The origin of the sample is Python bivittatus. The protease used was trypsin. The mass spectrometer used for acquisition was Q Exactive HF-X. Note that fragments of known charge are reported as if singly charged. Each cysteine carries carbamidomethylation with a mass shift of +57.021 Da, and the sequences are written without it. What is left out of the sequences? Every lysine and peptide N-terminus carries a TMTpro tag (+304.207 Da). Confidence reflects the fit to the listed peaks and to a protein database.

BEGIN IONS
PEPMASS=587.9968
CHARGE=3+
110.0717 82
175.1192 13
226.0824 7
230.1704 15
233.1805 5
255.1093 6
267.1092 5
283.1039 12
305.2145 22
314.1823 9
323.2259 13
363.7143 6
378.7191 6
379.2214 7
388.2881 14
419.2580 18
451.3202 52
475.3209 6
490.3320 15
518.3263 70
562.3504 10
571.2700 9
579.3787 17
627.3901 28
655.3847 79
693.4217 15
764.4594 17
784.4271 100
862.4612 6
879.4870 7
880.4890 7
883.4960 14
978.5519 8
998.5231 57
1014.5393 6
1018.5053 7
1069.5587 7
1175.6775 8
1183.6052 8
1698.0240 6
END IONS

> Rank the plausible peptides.
NVHEVDANQK [0.99]

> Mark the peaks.
451.3202 -> y1, 579.3787 -> y2, 693.4217 -> y3, 764.4594 -> y4, 879.4870 -> y5, 978.5519 -> y6, 419.2580 -> b1, 518.3263 -> b2, 655.3847 -> b3, 784.4271 -> b4, 883.4960 -> b5, 998.5231 -> b6, 1069.5587 -> b7, 1183.6052 -> b8, 562.3504 -> y2-NH3, 862.4612 -> y5-NH3, 490.3320 -> a2, 627.3901 -> a3, 267.1092 -> int(HE), 110.0717 -> H immonium, 305.2145 -> cleaved tag, 880.4890 -> y5 iso1

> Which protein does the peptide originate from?
Glutamine and serine-rich protein 1 isoform X1 (QSER1, A0A9F3QT62), residues 1142 to 1151.

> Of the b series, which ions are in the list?
b1, b2, b3, b4, b5, b6, b7 and b8.

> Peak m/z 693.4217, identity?
Peak m/z 693.4217 -> y3: the last 3 residues (NQK), charge 1+.

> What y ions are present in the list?
y1, y2, y3, y4, y5 and y6.